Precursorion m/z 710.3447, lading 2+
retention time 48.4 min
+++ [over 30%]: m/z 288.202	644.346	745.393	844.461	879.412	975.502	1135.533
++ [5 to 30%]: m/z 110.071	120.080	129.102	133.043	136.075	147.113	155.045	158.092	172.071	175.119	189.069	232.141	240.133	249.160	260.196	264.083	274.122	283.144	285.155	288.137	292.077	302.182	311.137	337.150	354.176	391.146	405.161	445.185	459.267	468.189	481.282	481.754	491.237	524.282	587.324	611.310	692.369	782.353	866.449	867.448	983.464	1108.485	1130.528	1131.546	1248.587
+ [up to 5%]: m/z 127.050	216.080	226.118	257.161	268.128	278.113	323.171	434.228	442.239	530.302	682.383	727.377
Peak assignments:
* 133.04 = immonium C(cam)
* 155.05 = b2-NH3+
* 158.09 = y1-NH3+
* 172.07 = b2+
* 175.12 = y1+
* 232.14 = y2+
* 257.16 = a3+
* 264.08 = int C[Carbamidomethyl]M-CO
* 268.13 = b3-NH3+
* 274.12 = int LC[Carbamidomethyl]
* 285.16 = b3+
* 292.08 = int C[Carbamidomethyl]M
* 391.15 = int C[Carbamidomethyl]MV
* 405.16 = int LC[Carbamidomethyl]M
* 442.24 = y4-NH3+
* 445.19 = b4+
* 459.27 = y4+
* 530.30 = y5+
* 587.32 = y6+
* 644.35 = y7+
* 727.38 = y8-H2O+
* 745.39 = y8+
* 844.46 = y9+
* 975.50 = y10+
* 1135.53 = y11+
Ranking: {"GNLC[Carbamidomethyl]MVTGGANLGR": "99%"}
Cleavages seen: 11 of 13; Protein's organism: Homo sapiens

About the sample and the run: The sample was obtained from Homo sapiens. Conditions of this sample: clinical group: histologically normal; time: adult; material: B cells; extract: basic reversed-phase peptide fractionation; method: basic reversed-phase fractionation, LTQ Orbitrap Elite; fraction: 12. Fragmentation mode: HCD.